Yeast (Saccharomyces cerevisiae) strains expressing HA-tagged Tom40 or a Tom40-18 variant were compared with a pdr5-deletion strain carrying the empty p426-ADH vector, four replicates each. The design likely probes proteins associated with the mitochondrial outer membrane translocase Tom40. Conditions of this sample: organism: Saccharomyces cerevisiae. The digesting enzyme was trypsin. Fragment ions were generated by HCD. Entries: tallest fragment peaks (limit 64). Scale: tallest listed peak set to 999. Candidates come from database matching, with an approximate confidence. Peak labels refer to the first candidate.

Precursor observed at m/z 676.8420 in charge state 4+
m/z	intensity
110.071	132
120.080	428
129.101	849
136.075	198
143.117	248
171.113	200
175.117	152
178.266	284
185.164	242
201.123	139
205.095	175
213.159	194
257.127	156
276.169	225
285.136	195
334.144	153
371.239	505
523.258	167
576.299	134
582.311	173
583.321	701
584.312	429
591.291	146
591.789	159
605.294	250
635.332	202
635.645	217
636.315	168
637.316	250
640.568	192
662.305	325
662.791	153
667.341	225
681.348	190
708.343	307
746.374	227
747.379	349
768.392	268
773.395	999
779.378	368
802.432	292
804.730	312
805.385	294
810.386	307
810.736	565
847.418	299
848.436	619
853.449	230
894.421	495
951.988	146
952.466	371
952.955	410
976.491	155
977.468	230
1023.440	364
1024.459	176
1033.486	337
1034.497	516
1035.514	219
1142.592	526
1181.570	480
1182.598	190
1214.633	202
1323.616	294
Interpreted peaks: y1 +R (175.117), y4 +NYA (523.258), y5 +N (637.316), y6 +A (708.343), y7 +A (779.378), y8 +D (894.421), y9 +E (1023.440), y21^3+ (810.386), b2 +FK (276.169), b6 (802.432), b10^2+ (635.332), b13-18^2+ (768.392), immonium H (110.071), immonium F (120.080), immonium Y (136.075)
Interpretation: FKELFHPEQLINGKEDAANNYAR
How sure: 90%
Mods: none; Calculated monoisotopic mass: 2703.3405 Da; Backbone bonds with an ion: 10 of 22; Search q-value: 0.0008